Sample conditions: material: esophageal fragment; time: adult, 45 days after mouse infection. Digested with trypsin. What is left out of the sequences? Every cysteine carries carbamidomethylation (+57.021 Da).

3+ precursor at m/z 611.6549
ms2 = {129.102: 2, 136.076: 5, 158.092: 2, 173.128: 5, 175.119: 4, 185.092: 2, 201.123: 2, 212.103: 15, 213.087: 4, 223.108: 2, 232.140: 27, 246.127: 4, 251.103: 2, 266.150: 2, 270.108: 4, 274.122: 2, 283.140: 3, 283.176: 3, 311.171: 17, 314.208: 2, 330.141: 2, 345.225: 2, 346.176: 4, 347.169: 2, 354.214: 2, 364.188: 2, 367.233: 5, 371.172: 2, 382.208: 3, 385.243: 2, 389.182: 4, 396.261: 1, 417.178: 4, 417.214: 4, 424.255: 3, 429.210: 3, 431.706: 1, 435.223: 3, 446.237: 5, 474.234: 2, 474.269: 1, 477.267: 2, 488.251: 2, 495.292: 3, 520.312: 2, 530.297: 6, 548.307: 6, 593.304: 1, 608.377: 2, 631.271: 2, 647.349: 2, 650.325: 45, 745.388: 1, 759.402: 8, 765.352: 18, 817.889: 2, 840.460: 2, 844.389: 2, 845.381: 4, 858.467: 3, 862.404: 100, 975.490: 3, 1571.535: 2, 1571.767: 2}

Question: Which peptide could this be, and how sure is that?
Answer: {"YSILAPNVIPDGFVDGR": "99%"}

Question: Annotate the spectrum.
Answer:
y8	862.404
y6	650.325
y2	232.140
y7	765.352
internal PNV	311.171
internal PN	212.103
b7	759.402
b5	548.307
b5-H2O	530.297
imm(Y)	136.076
y4	446.237
internal SI-CO	173.128
b3-H2O	346.176
internal PDG	270.108
y1	175.119
internal PD	213.087
internal PDGF	417.178
y8-NH3	845.381
internal APN	283.140
internal APNV	382.208
b8	858.467
internal PNVI	424.255
y9	975.490
y4-NH3	429.210
y1-NH3	158.092
b2	251.103
y8-H2O	844.389
internal SILA	385.243
a2	223.108
internal PD-CO	185.092
a5	520.312
b8-H2O	840.460
y9^2	488.251
internal SI	201.123
y3	347.169
internal SIL	314.208
b3	364.188
y3-NH3	330.141
internal PDGFVD	631.271
b4	477.267
y5	593.304
y8^2	431.706

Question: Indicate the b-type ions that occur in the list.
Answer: b2, b3, b4, b5, b7 and b8.